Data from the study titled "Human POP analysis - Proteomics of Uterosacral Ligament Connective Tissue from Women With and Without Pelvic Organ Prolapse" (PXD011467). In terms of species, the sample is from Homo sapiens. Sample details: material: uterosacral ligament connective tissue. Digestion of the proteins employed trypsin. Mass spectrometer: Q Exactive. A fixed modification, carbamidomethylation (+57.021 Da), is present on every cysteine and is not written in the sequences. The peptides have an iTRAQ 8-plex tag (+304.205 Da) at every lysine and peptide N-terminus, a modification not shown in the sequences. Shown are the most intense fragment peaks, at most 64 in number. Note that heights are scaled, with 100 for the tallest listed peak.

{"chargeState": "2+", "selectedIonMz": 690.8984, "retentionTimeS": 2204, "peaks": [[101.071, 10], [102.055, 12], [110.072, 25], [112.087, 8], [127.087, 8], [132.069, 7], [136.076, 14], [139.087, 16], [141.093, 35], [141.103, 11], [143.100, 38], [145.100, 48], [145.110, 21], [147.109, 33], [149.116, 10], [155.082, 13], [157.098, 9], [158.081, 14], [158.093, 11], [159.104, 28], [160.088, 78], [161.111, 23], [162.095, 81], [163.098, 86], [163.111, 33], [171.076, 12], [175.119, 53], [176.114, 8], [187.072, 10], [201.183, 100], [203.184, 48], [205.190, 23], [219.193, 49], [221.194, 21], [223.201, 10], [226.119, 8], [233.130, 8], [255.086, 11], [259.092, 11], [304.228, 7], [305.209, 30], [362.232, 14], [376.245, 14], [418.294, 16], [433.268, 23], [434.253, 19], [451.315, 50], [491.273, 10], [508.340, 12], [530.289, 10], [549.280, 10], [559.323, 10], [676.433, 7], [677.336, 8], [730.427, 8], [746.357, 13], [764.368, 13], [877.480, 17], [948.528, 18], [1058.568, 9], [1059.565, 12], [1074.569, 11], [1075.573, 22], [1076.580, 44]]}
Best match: QAFNATAVVR (90%)
Monoisotopic mass: 1379.7828 Da; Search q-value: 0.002; Observed mass: 1379.782 Da; Stretches of unproven order: N4-V9
Matched peaks: 175.119 is y1 | 433.268 is b1 | 948.528 is y9 | 877.480 is y8 | 158.093 is y1-NH3 | 101.071 is Imm-Q | 730.427 is y7 | 112.087 is Imm-R-NH3